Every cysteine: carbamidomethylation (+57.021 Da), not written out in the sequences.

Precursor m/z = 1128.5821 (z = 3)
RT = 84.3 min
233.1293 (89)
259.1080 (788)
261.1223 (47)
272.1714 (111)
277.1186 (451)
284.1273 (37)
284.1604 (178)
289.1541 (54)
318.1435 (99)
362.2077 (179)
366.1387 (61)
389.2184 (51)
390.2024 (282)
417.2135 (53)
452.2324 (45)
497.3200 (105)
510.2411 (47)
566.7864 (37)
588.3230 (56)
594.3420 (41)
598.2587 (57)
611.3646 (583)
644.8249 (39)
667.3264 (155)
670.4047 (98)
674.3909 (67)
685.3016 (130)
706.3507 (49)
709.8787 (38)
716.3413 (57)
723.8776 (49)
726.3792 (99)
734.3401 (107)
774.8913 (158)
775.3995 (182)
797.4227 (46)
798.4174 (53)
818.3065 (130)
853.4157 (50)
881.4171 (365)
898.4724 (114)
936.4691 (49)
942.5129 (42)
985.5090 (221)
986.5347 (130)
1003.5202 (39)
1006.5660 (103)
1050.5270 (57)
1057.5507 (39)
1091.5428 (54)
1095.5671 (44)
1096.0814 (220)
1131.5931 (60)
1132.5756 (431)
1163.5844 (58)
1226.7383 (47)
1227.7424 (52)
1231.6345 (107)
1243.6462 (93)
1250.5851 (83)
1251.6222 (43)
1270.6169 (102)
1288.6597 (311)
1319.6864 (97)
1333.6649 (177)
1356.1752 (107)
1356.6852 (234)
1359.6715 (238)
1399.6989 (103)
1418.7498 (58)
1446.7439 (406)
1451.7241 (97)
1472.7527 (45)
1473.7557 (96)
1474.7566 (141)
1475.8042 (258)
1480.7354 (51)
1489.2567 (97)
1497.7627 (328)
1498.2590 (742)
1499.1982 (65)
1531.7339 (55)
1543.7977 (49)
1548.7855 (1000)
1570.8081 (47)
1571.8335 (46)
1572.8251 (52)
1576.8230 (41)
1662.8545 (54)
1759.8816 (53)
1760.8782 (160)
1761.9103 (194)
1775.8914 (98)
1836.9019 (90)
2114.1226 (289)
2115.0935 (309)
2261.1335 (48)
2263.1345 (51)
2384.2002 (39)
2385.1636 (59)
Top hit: [Acetyl]-SFIPVSPESHFPIQNLPYGVFSTADNPKPR, fairly confident, 90%
Mods: acetylation on the N-terminus | Elemental formula: C157H231N39O45 | Monoisotopic mass: 3382.6986 Da | Error: +7.6 ppm | Bond coverage: 20 of 29 | Observed mass: 3382.724 Da | Stretches of unproven order: S1-F2, P4-V5, P7-H10, P12-I13, N15-L16, P27-K28, P29-R30
Matched peaks: 272.1714 [y2] | 497.3200 [y4] | 611.3646 [y5] | 726.3792 [y6] | 797.4227 [y7] | 898.4724 [y8] | 985.5090 [y9] | 1132.5756 [y10] | 566.7864 [y10^2+] | 1231.6345 [y11] | 1288.6597 [y12] | 644.8249 [y12^2+] | 1451.7241 [y13] | 1548.7855 [y14] | 774.8913 [y14^2+] | 1775.8914 [y16] | 2114.1226 [y19] | 1057.5507 [y19^2+] | 2261.1335 [y20] | 1356.1752 [y24^2+] | 1399.6989 [y25^2+] | 1497.7627 [y27^2+] | 277.1186 [b2] | 390.2024 [b3] | 1270.6169 [b11] | 1480.7354 [b13] | 1243.6462 [b22^2+] | 594.3420 [y5-17] | 1531.7339 [y14-17] | 1489.2567 [y27-17^2+] | 259.1080 [b2-18] | 853.4157 [b15-17^2+] | 362.2077 [a3] | 233.1293 [PY-28 internal] | 261.1223 [PY internal] | 284.1604 [PVS internal] | 318.1435 [PYG internal] | 417.2135 [PYGV internal] | 598.2587 [PESHF internal] | 775.3995 [y14^2+ iso1] | 1356.6852 [y24^2+ iso1] | 1498.2590 [y27^2+ iso1]

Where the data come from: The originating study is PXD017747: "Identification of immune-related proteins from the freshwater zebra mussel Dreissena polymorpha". The biological source of the sample is Dreissena polymorpha. Peptides were produced with trypsin as the protease. Which instrument? Q Exactive HF.